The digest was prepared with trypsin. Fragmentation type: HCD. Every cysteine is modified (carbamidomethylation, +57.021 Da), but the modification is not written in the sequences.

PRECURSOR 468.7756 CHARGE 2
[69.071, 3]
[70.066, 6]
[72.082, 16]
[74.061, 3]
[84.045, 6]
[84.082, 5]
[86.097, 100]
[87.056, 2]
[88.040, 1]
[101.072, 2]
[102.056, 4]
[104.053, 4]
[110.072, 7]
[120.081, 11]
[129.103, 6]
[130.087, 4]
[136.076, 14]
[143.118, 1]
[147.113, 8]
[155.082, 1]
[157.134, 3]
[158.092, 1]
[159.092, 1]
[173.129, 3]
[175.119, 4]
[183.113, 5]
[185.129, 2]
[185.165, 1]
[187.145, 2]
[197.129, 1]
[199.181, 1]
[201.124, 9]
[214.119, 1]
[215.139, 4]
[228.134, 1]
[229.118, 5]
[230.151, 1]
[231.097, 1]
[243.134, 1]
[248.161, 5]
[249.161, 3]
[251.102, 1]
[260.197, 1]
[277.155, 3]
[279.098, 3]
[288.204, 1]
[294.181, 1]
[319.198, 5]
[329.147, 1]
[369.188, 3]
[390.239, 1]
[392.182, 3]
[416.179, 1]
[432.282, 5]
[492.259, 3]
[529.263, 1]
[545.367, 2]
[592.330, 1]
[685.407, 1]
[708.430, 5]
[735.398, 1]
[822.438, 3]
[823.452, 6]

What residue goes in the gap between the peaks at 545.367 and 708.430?
Subtraction gives 163.063, which matches the residue mass of tyrosine (Y) (163.063).

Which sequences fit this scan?
LDYLLATK, probability 99%

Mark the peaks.
immonium T 74.06 | immonium K-NH3 84.08 | immonium L/I 86.10 | immonium D 88.04 | y(1)-H2O 129.10 | y(1)-NH3 130.09 | immonium Y 136.08 | y(1) 147.11 | LA-CO internal 157.13 | LA internal 185.13 | a(2) 201.12 | b(2) 229.12 | y(2)-H2O 230.15 | y(2) 248.16 | YL-CO internal 249.16 | DY-CO internal 251.10 | YL internal 277.16 | DY internal 279.10 | y(3) 319.20 | YLL internal 390.24 | b(3) 392.18 | y(4) 432.28 | y(5) 545.37 | y(6) 708.43 | y(7) 823.45

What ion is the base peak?
The peak at m/z 86.097 is the ion immonium L/I, which here means the immonium ion of leucine or isoleucine.